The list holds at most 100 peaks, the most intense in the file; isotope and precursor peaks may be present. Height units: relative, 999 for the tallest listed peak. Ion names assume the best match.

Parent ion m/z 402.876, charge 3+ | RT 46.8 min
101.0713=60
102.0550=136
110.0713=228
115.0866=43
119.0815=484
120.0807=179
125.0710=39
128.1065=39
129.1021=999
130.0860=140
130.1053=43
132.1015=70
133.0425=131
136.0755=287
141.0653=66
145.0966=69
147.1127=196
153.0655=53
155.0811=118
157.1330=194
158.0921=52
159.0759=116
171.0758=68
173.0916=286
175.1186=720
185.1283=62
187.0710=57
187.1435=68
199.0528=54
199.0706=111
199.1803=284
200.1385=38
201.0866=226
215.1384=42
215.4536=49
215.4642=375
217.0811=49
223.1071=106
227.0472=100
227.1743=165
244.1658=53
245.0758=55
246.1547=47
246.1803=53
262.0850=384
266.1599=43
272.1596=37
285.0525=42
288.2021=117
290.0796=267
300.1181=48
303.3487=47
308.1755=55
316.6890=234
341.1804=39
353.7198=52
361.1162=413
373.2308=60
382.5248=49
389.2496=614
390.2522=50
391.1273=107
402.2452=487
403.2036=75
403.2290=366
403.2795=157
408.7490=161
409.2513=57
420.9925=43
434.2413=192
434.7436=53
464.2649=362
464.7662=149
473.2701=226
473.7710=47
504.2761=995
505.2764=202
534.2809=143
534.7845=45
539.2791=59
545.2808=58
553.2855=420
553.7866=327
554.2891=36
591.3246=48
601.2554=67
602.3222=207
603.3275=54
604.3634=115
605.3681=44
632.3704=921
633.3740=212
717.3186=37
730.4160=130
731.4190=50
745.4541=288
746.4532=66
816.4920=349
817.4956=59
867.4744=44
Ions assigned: E immonium (102.0550); C(cam) immonium (133.0425); internal AI-CO (157.1330); y1-NH3 (158.0921); internal EA-CO (173.0916); y1 (175.1186); internal AI (185.1283); internal TL-CO (187.1435); internal DT-H2O (199.0706); internal EA (201.0866); internal TL (215.1384); internal DT (217.0811); b2 (262.0850); y2 (288.2021); internal C(+57.02)E (290.0796); y5-NH3 2+ (308.1755); y5 2+ (316.6890); internal C(+57.02)EA (361.1162); y6 2+ (373.2308); y3 (389.2496); y3 isotope (390.2522); b3 (391.1273); y7 2+ (408.7490); y7 2+ isotope (409.2513); y8-H2O 2+ (464.2649); y8-H2O 2+ isotope (464.7662); y8 2+ (473.2701); y8 2+ isotope (473.7710); y4 (504.2761); y4 isotope (505.2764); y9 2+ (553.2855); y9 2+ isotope (553.7866); y9 2+ 2nd isotope (554.2891); y5 (632.3704); y5 isotope (633.3740); y6 (745.4541); y6 isotope (746.4532); y7 (816.4920); y7 isotope (817.4956)
Proposed peptide: TC(+57.02)EAIKDTLR
How sure: 99%
Also possible: none close
Matched intensity: 55% | Backbone bonds with an ion: 9 of 9 | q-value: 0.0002 | Measured neutral mass: 1205.606 Da | Residues the ladder does not order: none

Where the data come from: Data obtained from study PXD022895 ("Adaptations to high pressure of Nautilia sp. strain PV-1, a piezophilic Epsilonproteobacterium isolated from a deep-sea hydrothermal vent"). The biological material was derived from Nautilia sp. PV-1. Experimental condition: strain: PV-1; material: cells; genome: NZ_CP026530. Peptides were generated by digestion with trypsin. Instrument used: Q Exactive HF.